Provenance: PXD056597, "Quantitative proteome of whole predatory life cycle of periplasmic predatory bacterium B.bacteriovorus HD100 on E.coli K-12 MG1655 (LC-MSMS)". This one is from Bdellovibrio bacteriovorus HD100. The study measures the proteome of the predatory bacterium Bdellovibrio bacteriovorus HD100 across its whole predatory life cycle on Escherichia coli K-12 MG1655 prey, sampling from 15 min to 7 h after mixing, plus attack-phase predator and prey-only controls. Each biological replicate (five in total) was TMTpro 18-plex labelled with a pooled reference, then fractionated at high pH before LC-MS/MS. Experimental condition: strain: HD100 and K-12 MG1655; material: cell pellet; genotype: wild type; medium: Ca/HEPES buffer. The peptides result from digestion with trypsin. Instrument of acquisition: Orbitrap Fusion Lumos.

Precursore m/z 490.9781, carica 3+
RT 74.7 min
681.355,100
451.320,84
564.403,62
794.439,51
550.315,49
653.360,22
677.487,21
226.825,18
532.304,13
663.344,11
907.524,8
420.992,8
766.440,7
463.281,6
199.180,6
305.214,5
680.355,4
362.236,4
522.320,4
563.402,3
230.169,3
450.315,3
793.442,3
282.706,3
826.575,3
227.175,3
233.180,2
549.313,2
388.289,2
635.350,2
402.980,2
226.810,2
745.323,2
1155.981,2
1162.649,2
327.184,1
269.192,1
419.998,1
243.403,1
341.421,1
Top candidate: [TMTpro]-GTSMILLK[TMTpro]
Probability: 0.99
Modified residues: a TMTpro tag on the N-terminus and a TMTpro tag on K8 | Precursor mass error: -0.8 ppm | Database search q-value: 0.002 | Taxon: Bdellovibrio bacteriovorus | Neutral mass: 1469.912 Da | Stretches of unproven order: none
Annotated peaks:
451.320,y1 +K[TMTpro]
564.403,y2 +L
282.706,y2²⁺
677.487,y3 +L
362.236,b1 +[TMTpro]-G
463.281,b2 +T
550.315,b3 +S
681.355,b4 +M
794.439,b5 +I
907.524,b6 +L
532.304,b3-H2O
663.344,b4-H2O
522.320,a3
653.360,a4
766.440,a5
199.180,int(IL-CO)
227.175,int(IL)
305.214,tag ion